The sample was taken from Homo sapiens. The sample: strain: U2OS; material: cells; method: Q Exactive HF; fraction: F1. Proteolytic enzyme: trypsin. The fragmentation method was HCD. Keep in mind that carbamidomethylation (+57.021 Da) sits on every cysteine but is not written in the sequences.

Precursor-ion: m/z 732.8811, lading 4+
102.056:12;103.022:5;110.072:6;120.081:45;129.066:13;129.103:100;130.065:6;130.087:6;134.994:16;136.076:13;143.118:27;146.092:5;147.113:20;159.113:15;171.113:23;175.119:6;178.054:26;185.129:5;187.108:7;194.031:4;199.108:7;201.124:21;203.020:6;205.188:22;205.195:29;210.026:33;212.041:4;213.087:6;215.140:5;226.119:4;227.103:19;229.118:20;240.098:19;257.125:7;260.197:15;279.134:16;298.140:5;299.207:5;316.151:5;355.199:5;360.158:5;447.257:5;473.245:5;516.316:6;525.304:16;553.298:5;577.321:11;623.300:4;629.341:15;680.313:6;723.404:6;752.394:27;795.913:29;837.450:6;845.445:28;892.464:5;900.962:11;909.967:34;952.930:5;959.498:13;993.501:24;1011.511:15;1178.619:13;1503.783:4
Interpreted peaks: y1 +K = 147.11, y2 +L = 260.20, y9 = 1178.62, y12 +PDI = 1503.78, y12++ = 752.39, y13++ +S = 795.91, y14++ +V = 845.45, y15++ +E = 909.97, y16++ +V = 959.50, b2 +AV = 171.11, b3 +K = 299.21, b5 +PE = 525.30, b7 +PT = 723.40, b8 +N = 837.45, b10 +SS = 1011.51, y1-H2O = 129.10, y1-NH3 = 130.09, y15-H2O++ = 900.96, b10-H2O = 993.50, a2 = 143.12, internal SVE-H2O = 298.14, internal SVE = 316.15, internal KPE = 355.20, imm(E) = 102.06, imm(Y) = 136.08
Proposed peptide: AVKPEPTNSSVEVSPDIYQQVRDELK
Assignment confidence: 99%
Calculated monoisotopic mass: 2927.4876 Da
Mass error: +2.6 ppm
Explained intensity: 51%
Bond coverage: 13 of 25
Taxon: Homo sapiens
Residues whose order the peaks leave open: A1-V2, P4-E5, P6-T7, P15-I17, Y18-E24